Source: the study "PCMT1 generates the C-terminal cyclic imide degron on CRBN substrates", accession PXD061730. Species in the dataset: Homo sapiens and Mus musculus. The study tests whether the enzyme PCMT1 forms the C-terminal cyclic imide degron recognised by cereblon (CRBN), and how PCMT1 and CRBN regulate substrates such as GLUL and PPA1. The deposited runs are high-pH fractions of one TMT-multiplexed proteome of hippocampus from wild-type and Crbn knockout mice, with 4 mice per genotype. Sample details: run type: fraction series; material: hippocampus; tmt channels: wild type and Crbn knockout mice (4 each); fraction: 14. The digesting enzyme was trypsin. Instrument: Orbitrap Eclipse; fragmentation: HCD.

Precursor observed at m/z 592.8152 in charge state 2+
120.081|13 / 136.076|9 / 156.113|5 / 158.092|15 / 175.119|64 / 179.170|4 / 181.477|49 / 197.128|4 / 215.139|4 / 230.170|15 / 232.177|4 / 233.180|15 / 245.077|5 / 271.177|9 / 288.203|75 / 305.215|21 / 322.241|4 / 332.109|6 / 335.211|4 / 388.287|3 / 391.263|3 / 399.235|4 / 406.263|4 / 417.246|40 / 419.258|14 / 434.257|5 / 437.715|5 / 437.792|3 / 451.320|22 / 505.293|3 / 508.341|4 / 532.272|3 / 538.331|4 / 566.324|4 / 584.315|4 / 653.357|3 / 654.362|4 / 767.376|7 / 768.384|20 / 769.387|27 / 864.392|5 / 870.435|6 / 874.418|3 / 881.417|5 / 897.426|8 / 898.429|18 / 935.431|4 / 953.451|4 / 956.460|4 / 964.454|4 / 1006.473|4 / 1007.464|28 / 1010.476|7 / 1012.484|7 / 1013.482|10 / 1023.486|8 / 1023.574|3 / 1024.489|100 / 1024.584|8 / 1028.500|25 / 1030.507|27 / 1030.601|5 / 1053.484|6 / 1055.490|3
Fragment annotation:
ion	m/z
y1 +R	175.119
y2 +I	288.203
y3 +E	417.246
y4 +D	532.272
b1 +(tmtpro)-N	419.258
b2 +F	566.324
b3 +S	653.357
b4 +D	768.384
b5 +E	897.426
y1-NH3	158.092
y2-NH3	271.177
y3-H2O	399.235
a1	391.263
a2	538.331
int(SDE)	332.109
Imm-F	120.081
whole tag	305.215
Leading candidate: (tmtpro)-NFSDEIR
Posterior probability: 99%
Next best: n/a
PTMs: a TMTpro tag on the N-terminus; Elemental formula: C45[13C]7H82N12[15N]2O17; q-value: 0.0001; Precursor neutral mass: 1183.616 Da; Order not fixed by the main ion series: none